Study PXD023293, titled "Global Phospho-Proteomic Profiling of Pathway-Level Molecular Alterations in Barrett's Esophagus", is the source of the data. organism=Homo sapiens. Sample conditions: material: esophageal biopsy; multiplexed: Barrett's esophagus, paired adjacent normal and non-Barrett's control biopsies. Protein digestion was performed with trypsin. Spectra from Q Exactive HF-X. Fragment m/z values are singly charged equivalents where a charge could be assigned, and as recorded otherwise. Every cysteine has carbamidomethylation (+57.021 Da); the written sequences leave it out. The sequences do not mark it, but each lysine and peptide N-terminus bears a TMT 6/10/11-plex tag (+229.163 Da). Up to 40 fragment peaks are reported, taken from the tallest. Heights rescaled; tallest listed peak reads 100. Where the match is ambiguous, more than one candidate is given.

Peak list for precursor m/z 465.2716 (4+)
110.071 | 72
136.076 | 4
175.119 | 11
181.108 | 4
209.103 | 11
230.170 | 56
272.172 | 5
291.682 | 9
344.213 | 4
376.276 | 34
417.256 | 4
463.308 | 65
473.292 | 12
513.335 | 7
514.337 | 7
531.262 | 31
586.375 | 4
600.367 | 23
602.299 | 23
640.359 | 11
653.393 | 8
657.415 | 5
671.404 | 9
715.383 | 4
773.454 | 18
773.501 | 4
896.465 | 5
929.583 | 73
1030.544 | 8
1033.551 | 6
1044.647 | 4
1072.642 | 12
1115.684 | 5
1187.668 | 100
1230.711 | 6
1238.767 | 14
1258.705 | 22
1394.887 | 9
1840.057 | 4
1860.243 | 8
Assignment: GEN(deam)ALKDAHSK, 0.95
Chemical formula: C72[13C]12H139N18[15N]3O25
Precursor mass error: +0.4 ppm
From protein: Keratin, type II cytoskeletal 4 (KRT4, P19013)
Location: 390-400
Protein's organism: Homo sapiens
Measured neutral mass: 1857.057 Da
Residues the ladder does not order: G1-N3
Peak identities: 110.071 (imm. H), 181.108 (int AH-CO), 209.103 (int AH), 230.170 (whole tag), 291.682 (y3-H2O(2+)), 376.276 (y1), 463.308 (y2), 473.292 (int KD), 531.262 (b3), 586.375 (int LKD), 600.367 (y3), 602.299 (b4), 653.393 (y4-H2O), 657.415 (int N(deam)ALK), 671.404 (y4), 715.383 (b5), 1044.647 (a6), 1072.642 (b6), 1187.668 (b7), 1230.711 (a8), 1238.767 (y7-H2O), 1258.705 (b8)